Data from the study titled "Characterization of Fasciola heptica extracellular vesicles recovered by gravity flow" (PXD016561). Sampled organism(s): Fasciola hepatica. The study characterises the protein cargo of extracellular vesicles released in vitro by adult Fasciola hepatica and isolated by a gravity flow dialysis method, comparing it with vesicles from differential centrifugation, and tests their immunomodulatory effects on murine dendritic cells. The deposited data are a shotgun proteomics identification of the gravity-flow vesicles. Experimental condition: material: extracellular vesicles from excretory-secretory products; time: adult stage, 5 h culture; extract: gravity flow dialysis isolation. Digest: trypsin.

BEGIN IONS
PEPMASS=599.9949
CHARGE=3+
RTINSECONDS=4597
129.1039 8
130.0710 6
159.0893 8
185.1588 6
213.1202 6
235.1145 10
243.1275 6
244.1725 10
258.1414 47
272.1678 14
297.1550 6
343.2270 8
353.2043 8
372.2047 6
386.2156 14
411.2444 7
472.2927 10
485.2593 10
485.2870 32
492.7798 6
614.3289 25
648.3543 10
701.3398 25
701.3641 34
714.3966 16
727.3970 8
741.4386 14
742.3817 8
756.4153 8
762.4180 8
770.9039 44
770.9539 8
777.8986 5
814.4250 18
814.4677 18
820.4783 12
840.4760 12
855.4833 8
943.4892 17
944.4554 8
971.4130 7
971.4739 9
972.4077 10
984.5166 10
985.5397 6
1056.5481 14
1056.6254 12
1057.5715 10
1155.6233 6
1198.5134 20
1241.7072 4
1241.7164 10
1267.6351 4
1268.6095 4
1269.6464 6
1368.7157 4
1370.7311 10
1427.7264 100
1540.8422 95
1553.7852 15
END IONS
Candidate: TGVLGEGKLELSEVNPR
Confidence: 0.99
Mods: none | Chemical formula: C77H132N22O27 | Calculated monoisotopic mass: 1796.9632 Da | Intensity explained: 51% | Cleavages seen: 12 of 16 | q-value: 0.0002 | Source protein: C2 domain-containing protein (D915_000632, A0A4E0RL06) | Location: 189-205 | Organism: Fasciola hepatica | Precursor neutral mass: 1796.963 Da | Order not fixed by the main ion series: T1-V3, G7-K8, P16-R17
Marked peaks:
- b3, 258.1414
- y2, 272.1678
- y3, 386.2156
- y4, 485.2870
- b10++, 492.7798
- y5, 614.3289
- b13-H2O++, 648.3543
- y6, 701.3641
- y14-NH3++, 762.4180
- b9, 855.4833
- y8, 943.4892
- b10, 984.5166
- y9, 1056.5481
- y11, 1241.7072
- y12, 1370.7311
- y13, 1427.7264
- y14, 1540.8422